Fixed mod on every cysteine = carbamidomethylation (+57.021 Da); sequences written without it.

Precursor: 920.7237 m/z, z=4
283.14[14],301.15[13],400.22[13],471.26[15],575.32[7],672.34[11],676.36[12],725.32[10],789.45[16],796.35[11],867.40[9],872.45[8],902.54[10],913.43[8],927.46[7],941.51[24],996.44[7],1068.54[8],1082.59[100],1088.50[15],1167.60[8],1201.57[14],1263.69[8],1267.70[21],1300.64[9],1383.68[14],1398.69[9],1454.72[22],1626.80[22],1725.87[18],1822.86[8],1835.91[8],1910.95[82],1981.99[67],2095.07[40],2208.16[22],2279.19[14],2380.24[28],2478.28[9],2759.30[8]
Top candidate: ATQVAATNDTDLVTALLAGQVDEDGKPLTVEEAAPR (firm)
PTMs: none
Molecular formula: C156H259N43O59
Calculated monoisotopic mass: 3678.8588 Da
Mass error: +1.9 ppm
Explained intensity: 77%
Cleavages seen: 18 of 35
Protein: Amidophosphoribosyltransferase (purF, A0ABY3Z4F9)
Protein's organism: Streptomyces rimosus
Order not fixed by the main ion series: A1-Q3, A6-D11, D22-D24, G25-K26, P27-L28, T29-V30, E31-R36
Peak identities:
y(6)	672.34
y(8) +TV	872.45
y(10) +PL	1082.59
y(12) +GK	1267.70
y(15) +DED	1626.80
y(16) +V	1725.87
y(17)^2 +Q	927.46
y(18) +G	1910.95
y(19) +A	1981.99
y(20) +L	2095.07
y(21) +L	2208.16
y(22) +A	2279.19
y(23) +T	2380.24
b(3) +ATQ	301.15
b(4) +V	400.22
b(5) +A	471.26
b(11)	1088.50
b(12) +L	1201.57
b(13) +V	1300.64
y(17)-H2O	1835.91
b(3)-H2O	283.14
b(14)-H2O	1383.68
b(15)-H2O	1454.72

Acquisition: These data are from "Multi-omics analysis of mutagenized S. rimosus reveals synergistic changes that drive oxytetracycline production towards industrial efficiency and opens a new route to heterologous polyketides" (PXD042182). Taxon: Streptomyces rimosus subsp. rimosus. Experimental condition: material: cells. Proteolysis: trypsin. Acquisition was done on Q Exactive HF. Fragments with a clear isotope pattern were recalculated as singly charged ions.